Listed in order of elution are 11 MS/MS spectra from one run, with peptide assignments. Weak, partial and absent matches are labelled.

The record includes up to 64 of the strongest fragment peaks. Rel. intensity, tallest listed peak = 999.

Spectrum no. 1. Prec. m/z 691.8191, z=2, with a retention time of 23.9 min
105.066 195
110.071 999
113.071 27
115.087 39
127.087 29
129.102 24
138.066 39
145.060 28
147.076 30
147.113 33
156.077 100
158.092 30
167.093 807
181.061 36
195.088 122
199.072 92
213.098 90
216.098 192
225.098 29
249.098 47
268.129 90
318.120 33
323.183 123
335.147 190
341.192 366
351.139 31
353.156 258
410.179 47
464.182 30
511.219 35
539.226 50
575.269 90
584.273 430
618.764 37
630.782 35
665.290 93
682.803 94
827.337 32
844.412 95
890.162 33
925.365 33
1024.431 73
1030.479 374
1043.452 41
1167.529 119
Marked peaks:
147.113	y(1) +K
341.192	y(2) +H[Carbamidomethyl]
844.412	y(7)
1030.479	y(9) +GE
1167.529	y(10) +H
584.273	y(10)^2
216.098	b(2) +SQ
353.156	b(3) +H
410.179	b(4) +G
539.226	b(5) +E
618.764	b(11)^2
129.102	y(1)-18
323.183	y(2)-18
575.269	y(10)-18^2
199.072	b(2)-17
335.147	b(3)-18
925.365	b(9)-18
1024.431	b(10)-18
167.093	internal HG-28
195.088	internal HG
110.071	immonium H
Hits:
1. SQHGESESTVH[Carbamidomethyl]K - 75%
Measured neutral mass: 1381.624 Da

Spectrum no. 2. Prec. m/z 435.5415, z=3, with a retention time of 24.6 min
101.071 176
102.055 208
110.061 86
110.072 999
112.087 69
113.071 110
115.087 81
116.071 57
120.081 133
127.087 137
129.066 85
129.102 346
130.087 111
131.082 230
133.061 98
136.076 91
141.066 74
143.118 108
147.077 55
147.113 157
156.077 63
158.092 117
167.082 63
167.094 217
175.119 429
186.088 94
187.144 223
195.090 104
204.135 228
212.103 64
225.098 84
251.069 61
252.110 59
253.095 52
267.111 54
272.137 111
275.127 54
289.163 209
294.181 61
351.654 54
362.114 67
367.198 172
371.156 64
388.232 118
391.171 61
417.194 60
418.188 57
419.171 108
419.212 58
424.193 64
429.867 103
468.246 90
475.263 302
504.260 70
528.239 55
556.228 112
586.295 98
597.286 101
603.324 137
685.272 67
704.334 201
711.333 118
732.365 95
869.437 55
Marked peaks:
175.119	y(1) +R
289.163	y(2) +N
388.232	y(3) +V
475.263	y(4) +S
603.324	y(5) +Q
732.365	y(6) +E
212.103	b(2) +[Delta:H(2)C(2)]-QG
351.654	b(6)^2
158.092	y(1)-17
272.137	y(2)-17
586.295	y(5)-17
418.188	b(4)-18
419.171	b(4)-17
556.228	b(5)-17
685.272	b(6)-17
127.087	a(1)
429.867	parent-17^3
225.098	internal SH
267.111	internal HE
275.127	internal HH
101.071	immonium Q
102.055	immonium E
110.072	immonium H
112.087	immonium R-17
Hits:
1. [Delta:H(2)C(2)]-QGSHHEQSVNR - 75%
Measured neutral mass: 1303.603 Da

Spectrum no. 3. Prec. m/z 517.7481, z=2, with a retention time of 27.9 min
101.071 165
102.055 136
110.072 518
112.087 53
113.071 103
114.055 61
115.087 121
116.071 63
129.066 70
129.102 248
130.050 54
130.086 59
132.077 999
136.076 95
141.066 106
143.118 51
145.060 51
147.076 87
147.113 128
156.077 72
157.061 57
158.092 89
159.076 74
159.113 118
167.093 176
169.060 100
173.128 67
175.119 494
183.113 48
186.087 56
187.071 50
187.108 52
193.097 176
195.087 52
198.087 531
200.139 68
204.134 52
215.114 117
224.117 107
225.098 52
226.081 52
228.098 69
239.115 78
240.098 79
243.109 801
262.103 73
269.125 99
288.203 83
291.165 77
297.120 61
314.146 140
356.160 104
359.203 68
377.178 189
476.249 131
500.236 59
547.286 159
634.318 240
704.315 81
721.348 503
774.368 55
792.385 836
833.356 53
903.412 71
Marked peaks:
175.119	y(1) +R
377.178	y(3) +SD
476.249	y(4) +V
547.286	y(5) +A
634.318	y(6) +S
721.348	y(7) +S
792.385	y(8) +A
243.109	b(2) +[Carbamidomethyl]-GQ
314.146	b(3) +A
158.092	y(1)-17
704.315	y(7)-17
774.368	y(8)-18
903.412	y(9)-17
225.098	b(2)-18
226.081	b(2)-17
297.120	b(3)-17
215.114	a(2)
141.066	internal AS-18
159.076	internal AS
159.113	internal VS-28
187.108	internal VS
101.071	immonium Q
112.087	immonium R-17
Hits:
1. [Carbamidomethyl]-GQASSAVSDR - 65%
Measured neutral mass: 1033.482 Da

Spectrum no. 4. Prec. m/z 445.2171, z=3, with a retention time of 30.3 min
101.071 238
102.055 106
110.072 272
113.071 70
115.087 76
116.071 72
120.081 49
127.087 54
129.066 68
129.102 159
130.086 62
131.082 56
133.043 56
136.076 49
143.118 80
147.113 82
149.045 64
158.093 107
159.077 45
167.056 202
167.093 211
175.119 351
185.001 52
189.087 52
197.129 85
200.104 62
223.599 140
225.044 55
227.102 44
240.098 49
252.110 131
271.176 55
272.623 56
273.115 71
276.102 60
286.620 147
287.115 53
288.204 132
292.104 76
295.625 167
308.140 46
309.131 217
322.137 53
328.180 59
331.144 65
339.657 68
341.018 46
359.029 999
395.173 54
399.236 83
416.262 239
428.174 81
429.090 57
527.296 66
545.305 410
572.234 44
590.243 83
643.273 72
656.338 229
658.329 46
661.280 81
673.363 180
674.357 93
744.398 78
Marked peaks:
175.119	y(1) +R
288.204	y(2) +L
416.262	y(3) +Q
545.305	y(4) +E
673.363	y(5) +Q
744.398	y(6) +A
309.131	b(2) +[Carbamidomethyl]-NH
223.599	b(3)^2 +H
252.110	b(4)^2 +G
590.243	b(5) +S
295.625	b(5)^2
661.280	b(6) +A
331.144	b(6)^2
395.173	b(7)^2 +Q
158.093	y(1)-17
271.176	y(2)-17
399.236	y(3)-17
527.296	y(4)-18
656.338	y(5)-17
328.180	y(5)-18^2
292.104	b(2)-17
572.234	b(5)-18
286.620	b(5)-18^2
287.115	b(5)-17^2
643.273	b(6)-18
322.137	b(6)-18^2
131.082	internal SA-28
159.077	internal SA
200.104	internal AQ
101.071	immonium Q
102.055	immonium E
110.072	immonium H
Hits:
1. [Carbamidomethyl]-NHHGSAQEQLR - 75%
Measured neutral mass: 1332.629 Da

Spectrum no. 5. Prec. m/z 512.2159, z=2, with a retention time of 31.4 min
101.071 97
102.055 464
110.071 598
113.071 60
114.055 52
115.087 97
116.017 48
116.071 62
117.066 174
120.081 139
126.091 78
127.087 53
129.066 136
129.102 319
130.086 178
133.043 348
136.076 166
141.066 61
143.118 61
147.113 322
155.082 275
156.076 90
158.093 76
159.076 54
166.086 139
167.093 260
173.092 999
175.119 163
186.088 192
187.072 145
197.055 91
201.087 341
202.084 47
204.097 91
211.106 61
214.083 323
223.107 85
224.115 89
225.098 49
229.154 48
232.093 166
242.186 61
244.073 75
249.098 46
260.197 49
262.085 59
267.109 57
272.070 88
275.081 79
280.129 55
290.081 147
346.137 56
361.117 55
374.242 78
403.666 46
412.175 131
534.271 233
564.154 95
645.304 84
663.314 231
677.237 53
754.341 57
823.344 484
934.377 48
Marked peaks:
147.113	y(1) +K
260.197	y(2) +I
374.242	y(3) +N
534.271	y(4) +C[Carbamidomethyl]
663.314	y(5) +E
823.344	y(6) +C[Carbamidomethyl]
412.175	y(6)^2
201.087	b(2) +AE
361.117	b(3) +C[Carbamidomethyl]
129.102	y(1)-18
130.086	y(1)-17
242.186	y(2)-18
645.304	y(5)-18
403.666	y(6)-17^2
934.377	y(7)-18
173.092	a(2)
564.154	internal C[Carbamidomethyl]EC[Carbamidomethyl]N
102.055	immonium E
133.043	immonium C(cam)
Hits:
1. AEC[Carbamidomethyl]EC[Carbamidomethyl]NIK - 99%
Modified residues: carbamidomethylation on C3 and carbamidomethylation on C5; Molecular formula: C39H66N12O16S2; Precursor mass error: +1.1 ppm; Bond coverage: 6 of 7; Measured neutral mass: 1022.417 Da; Stretches of unproven order: A1-E2

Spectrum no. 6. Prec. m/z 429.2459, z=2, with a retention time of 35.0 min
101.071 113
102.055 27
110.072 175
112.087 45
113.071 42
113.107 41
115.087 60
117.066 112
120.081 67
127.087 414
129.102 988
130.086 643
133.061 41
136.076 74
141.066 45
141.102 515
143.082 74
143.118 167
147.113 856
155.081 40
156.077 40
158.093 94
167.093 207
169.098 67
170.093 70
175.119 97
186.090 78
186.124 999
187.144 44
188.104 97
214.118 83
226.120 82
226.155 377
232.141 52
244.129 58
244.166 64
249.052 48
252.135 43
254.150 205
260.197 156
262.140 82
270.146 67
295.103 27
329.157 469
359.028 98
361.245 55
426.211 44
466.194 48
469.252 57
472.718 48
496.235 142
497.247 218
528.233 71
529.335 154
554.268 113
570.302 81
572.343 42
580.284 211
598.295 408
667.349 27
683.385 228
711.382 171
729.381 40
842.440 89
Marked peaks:
147.113	y(1) +K
260.197	y(2) +L
361.245	y(3) +T
529.335	y(5) +PA
329.157	b(2) +[Carbamidomethyl]-RD
426.211	b(3) +P
497.247	b(4) +A
598.295	b(5) +T
711.382	b(6) +L
129.102	y(1)-18
130.086	y(1)-17
580.284	b(5)-18
469.252	a(4)
570.302	a(5)
683.385	a(6)
252.135	internal PAT-18
270.146	internal PAT
112.087	immonium R-17
Hits:
1. [Carbamidomethyl]-RDPATLK - 60%
Measured neutral mass: 856.477 Da

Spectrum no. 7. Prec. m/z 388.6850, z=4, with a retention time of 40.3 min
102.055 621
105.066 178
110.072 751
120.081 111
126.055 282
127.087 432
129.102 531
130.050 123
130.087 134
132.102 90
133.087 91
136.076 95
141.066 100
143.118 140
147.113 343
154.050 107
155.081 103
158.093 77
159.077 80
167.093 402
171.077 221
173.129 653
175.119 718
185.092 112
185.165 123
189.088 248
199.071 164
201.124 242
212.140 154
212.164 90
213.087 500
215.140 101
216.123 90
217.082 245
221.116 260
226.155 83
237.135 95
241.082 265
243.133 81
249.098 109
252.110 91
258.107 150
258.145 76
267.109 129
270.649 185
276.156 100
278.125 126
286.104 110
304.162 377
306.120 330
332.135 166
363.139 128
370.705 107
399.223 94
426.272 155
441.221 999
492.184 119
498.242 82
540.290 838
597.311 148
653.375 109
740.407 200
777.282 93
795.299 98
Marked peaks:
175.119	y(1) +R
304.162	y(2) +E
441.221	y(3) +H
221.116	y(3)^2
540.290	y(4) +V
270.649	y(4)^2
653.375	y(5) +I
740.407	y(6) +S
370.705	y(6)^2
158.093	y(1)-17
795.299	b(7)-17
102.055	immonium E
110.072	immonium H
Hits:
1. [Carbamidomethyl]-SQHGESESIVHER - 45%
2. SQH[Carbamidomethyl]GESESIVHER - 20%
The peaks do not settle the modification site.
Measured neutral mass: 1550.711 Da

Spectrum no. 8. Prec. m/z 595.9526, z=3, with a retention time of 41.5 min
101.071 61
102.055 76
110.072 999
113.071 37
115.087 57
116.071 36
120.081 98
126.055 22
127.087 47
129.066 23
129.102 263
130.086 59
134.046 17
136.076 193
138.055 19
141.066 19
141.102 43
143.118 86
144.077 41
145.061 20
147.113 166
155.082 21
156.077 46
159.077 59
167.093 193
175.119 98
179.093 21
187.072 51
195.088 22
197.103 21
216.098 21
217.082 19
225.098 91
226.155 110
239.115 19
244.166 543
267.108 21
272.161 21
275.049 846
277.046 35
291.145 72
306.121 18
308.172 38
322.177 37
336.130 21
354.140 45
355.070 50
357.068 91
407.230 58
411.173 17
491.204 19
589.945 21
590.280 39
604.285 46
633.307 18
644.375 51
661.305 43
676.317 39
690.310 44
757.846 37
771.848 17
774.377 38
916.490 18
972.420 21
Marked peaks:
147.113	y(1) +K
244.166	y(2) +P
407.230	y(3) +Y
225.098	b(2) +HS
354.140	b(3) +E
491.204	b(4) +H
604.285	b(5) +I
690.310	b(12)^2
771.848	b(13)^2 +Y
129.102	y(1)-18
130.086	y(1)-17
226.155	y(2)-18
336.130	b(3)-18
197.103	a(2)
589.945	parent-18^3
590.280	parent-17^3
129.066	internal AG
145.061	internal GS
216.098	internal AGS
217.082	internal SE
239.115	internal HT
267.108	internal EH
101.071	immonium Q
102.055	immonium E
110.072	immonium H
136.076	immonium Y
Hits:
1. HSEHIHTQAGSH[Carbamidomethyl]YPK - 35%
2. HSEHIH[Carbamidomethyl]TQAGSHYPK - 30%
The peaks do not settle the modification site.
Measured neutral mass: 1784.836 Da

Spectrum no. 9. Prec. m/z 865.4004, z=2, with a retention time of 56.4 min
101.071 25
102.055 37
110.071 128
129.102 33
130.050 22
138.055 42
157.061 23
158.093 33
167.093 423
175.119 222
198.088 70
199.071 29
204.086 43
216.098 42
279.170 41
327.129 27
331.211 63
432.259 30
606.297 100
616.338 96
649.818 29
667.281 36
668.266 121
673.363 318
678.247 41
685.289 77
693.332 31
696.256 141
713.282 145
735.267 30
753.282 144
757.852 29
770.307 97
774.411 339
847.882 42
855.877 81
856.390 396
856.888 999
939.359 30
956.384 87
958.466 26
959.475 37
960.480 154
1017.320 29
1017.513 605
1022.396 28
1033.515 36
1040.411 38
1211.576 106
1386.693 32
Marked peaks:
175.119	y(1) +R
331.211	y(3) +GV
432.259	y(4) +T
616.338	y(6) +PS
673.363	y(7) +G
774.411	y(8) +T
960.480	y(9) +W
1017.513	y(10) +G
1211.576	y(11) +H[Carbamidomethyl]
606.297	y(11)^2
649.818	y(12)^2 +S
693.332	y(13)^2 +S
757.852	y(14)^2 +E
216.098	b(2) +QS
713.282	b(6)
770.307	b(7) +G
956.384	b(8) +W
158.093	y(1)-17
198.088	b(2)-18
199.071	b(2)-17
327.129	b(3)-18
696.256	b(6)-17
753.282	b(7)-17
939.359	b(8)-17
1040.411	b(9)-17
101.071	a(1)
685.289	a(6)
856.390	parent-18^2
856.888	parent-17^2
102.055	immonium E
110.071	immonium H
Hits:
1. QSESSH[Carbamidomethyl]GWTGPSTGVR - 75%
Measured neutral mass: 1728.786 Da

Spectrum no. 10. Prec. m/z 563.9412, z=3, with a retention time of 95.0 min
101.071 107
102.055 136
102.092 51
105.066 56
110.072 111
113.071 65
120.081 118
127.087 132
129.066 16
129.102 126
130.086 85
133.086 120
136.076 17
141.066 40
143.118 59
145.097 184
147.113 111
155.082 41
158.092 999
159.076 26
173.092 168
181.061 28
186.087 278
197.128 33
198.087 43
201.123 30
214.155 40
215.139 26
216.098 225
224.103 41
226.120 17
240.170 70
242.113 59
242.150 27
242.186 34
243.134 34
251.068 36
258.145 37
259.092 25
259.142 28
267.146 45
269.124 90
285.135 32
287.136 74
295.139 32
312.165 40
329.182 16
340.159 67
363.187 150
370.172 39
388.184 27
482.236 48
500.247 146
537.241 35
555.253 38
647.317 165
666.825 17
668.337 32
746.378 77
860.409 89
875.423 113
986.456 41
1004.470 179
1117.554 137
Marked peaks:
147.113	y(1) +K
363.187	y(3) +SE
500.247	y(4) +H
647.317	y(5) +F
746.378	y(6) +V
875.423	y(7) +E
1004.470	y(8) +E
1117.554	y(9) +L
666.825	y(11)^2 +SQ
186.087	b(2) +[Carbamidomethyl]-GA
287.136	b(3) +T
129.102	y(1)-18
130.086	y(1)-17
258.145	y(2)-18
173.092	y(3)-18^2
482.236	y(4)-18
242.113	y(4)-17^2
986.456	y(8)-18
269.124	b(3)-18
340.159	b(4)-18
555.253	b(6)-18
668.337	b(7)-18
158.092	a(2)
259.142	a(3)
141.066	internal AS-18
159.076	internal AS
198.087	internal SQ-18
214.155	internal QL-28
215.139	internal LE-28
216.098	internal SQ
242.150	internal QL
243.134	internal LE
259.092	internal EE
285.135	internal FH
329.182	internal SQL
388.184	internal TASQ
101.071	immonium Q
102.055	immonium E
110.072	immonium H
120.081	immonium F
Hits:
1. [Carbamidomethyl]-GATASQLEEVFHSEK - 70%
Measured neutral mass: 1688.802 Da

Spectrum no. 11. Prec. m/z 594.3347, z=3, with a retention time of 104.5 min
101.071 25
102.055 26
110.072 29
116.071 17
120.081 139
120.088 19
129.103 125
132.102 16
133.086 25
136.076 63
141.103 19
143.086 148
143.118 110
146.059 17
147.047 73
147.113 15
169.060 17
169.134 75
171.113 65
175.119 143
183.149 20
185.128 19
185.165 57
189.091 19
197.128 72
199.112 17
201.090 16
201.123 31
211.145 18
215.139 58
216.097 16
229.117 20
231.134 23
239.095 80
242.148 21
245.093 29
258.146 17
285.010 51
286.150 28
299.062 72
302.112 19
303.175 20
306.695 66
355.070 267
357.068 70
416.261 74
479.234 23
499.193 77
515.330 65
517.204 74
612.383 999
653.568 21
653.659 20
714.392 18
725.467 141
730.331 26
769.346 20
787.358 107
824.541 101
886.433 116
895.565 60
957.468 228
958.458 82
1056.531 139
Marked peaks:
175.119	y(1) +R
303.175	y(2) +Q
416.261	y(3) +L
515.330	y(4) +V
612.383	y(5) +P
306.695	y(5)^2
725.467	y(6) +I
824.541	y(7) +V
895.565	y(8) +A
258.146	b(2) +KE
730.331	b(6)
787.358	b(7) +G
886.433	b(8) +V
957.468	b(9) +A
479.234	b(9)^2
1056.531	b(10) +V
286.150	y(2)-17
769.346	b(7)-18
143.118	internal VA-28
169.134	internal PV-28
171.113	internal VA
183.149	internal IP-28
197.128	internal PV
211.145	internal IP
242.148	internal LQ
101.071	immonium Q
102.055	immonium E
Hits:
1. KEQTAD[Carbamidomethyl]GVAVIPVLQR - 50%
2. KE[Carbamidomethyl]QTADGVAVIPVLQR - 15%
The peaks do not settle the modification site.
Measured neutral mass: 1779.982 Da

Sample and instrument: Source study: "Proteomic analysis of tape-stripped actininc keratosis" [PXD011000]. The sample was sourced from Homo sapiens. The sample: material: skin stratum corneum (tape strip); clinical group: normal skin. Digestion enzyme: trypsin. Mass spectrometer Q Exactive, fragmentation HCD.